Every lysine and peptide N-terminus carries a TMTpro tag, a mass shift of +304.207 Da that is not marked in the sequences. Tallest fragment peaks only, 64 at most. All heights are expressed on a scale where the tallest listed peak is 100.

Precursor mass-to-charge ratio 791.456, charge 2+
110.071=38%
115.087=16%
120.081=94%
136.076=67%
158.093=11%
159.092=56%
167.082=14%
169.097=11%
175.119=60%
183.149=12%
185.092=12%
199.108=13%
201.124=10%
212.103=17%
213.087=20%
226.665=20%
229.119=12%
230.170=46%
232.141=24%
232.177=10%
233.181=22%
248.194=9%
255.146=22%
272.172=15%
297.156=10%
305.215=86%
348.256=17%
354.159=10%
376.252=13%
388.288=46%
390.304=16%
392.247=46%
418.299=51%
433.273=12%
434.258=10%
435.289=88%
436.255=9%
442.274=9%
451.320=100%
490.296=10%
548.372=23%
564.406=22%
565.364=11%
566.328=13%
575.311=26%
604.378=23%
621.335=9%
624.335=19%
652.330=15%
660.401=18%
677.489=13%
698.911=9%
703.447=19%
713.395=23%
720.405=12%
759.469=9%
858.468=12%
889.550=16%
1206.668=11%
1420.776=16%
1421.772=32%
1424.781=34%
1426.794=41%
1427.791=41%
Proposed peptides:
1. ANLGVFSVFAPR, almost certain, 99%
Modifications: only the fixed ones
Elemental formula: C68[13C]7H117N17[15N]2O18
Calculated monoisotopic mass: 1580.9000 Da
Bonds covered: 6 of 11
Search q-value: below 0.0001
Protein match: Structural maintenance of chromosomes flexible hinge domain-containing protein 1 (SMCHD1, A6NHR9)
Peak labels: 120.081 [imm. F] | 158.093 [y1-NH3] | 175.119 [y1] | 255.146 [y2-NH3] | 272.172 [y2] | 305.215 [cleaved tag] | 348.256 [a1] | 376.252 [b1] | 490.296 [b2] | 660.401 [b4] | 759.469 [b5] | 1206.668 [y11]

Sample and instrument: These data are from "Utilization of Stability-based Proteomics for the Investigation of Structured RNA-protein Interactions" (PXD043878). Species: Homo sapiens. Sample conditions: strain: LNCaP; material: nuclear lysate. The proteins were cleaved with trypsin. These are HCD spectra acquired on Orbitrap Exploris 480.